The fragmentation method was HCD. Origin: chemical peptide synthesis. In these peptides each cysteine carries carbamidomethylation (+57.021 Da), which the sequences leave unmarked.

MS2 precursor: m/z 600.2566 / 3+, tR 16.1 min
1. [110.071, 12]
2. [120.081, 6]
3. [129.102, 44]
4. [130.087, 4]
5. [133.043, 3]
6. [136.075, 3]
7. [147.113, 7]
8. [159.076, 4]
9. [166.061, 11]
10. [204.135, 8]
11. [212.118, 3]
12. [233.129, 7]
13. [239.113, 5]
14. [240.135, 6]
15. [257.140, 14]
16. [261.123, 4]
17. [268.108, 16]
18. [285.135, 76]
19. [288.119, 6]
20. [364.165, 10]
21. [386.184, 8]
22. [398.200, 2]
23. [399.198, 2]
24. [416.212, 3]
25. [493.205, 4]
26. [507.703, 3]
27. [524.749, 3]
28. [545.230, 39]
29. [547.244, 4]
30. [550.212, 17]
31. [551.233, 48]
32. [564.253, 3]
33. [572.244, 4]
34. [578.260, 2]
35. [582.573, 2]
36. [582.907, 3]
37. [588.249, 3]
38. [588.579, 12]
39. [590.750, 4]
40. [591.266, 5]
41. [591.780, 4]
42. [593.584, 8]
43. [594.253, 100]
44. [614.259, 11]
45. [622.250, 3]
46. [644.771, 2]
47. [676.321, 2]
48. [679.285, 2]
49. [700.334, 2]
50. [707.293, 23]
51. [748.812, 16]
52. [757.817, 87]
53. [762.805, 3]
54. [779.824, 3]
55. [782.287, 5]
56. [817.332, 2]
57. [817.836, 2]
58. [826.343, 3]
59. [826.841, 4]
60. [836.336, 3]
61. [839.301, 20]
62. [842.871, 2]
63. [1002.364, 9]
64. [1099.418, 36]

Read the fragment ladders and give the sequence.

In neutral form, the 3+ precursor at m/z 600.2566 has a mass of 1797.748 Da.

Beginning at water plus a proton (19.018), read the y ions from the C-terminus:
y1 147.113: +128.095 = K
y2 204.135: +57.022 = G
y3 364.165: +160.030 = C(+57.02)
y4 493.205: +129.040 = E
y5 622.250: +129.045 = E
y6 782.287: +160.037 = C(+57.02)
y7 839.301: +57.014 = G
y8 1002.364: +163.063 = Y
y9 1099.418: +97.054 = P
MH+ - last y ion: 699.34 = a stretch of undetermined residues

The b ions, taken from the N-terminus, build up from a proton (1.007):
b2 285.135: +284.128 = maybe F + H; order not shown
b3 386.184: +101.049 = T
b? 572.244: +186.060 = maybe W, or A + D, or E + G; order not shown
b? 700.334: +128.090 = K

Partial sequence: (284.128 Da)T(186.060 Da)KPYGCEECGK.

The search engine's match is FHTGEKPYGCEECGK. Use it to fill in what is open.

Gap 284.128 -> FH (284.127)
Gap 186.060 -> GE (186.064)
Peptide mass: 1797.745 Da (calculated).

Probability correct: 99%
Interpreted peaks: 110.071 = imm(H), 120.081 = imm(F), 129.102 = y1-H2O, 130.087 = y1-NH3, 133.043 = imm(C(cam)), 136.075 = imm(Y), 147.113 = y1, 159.076 = internal TG, 204.135 = y2, 233.129 = internal PY-CO, 239.113 = internal HT, 257.140 = a2, 261.123 = internal PY, 285.135 = b2, 288.119 = internal TGE, 364.165 = y3, 386.184 = b3, 399.198 = b7(2+), 416.212 = internal TGEK, 493.205 = y4, 550.212 = y9(2+), 551.233 = y14(3+), 572.244 = b5, 594.253 = precursor-H2O(3+), 614.259 = y10(2+), 622.250 = y5, 644.771 = b11-H2O(2+), 700.334 = b6, 707.293 = y12(2+), 748.812 = y13-H2O(2+), 757.817 = y13(2+), 782.287 = y6, 817.332 = y14-H2O(2+), 817.836 = y14-H2O(2+) isotope, 826.343 = y14(2+), 826.841 = y14(2+) isotope, 839.301 = y7, 1002.364 = y8, 1099.418 = y9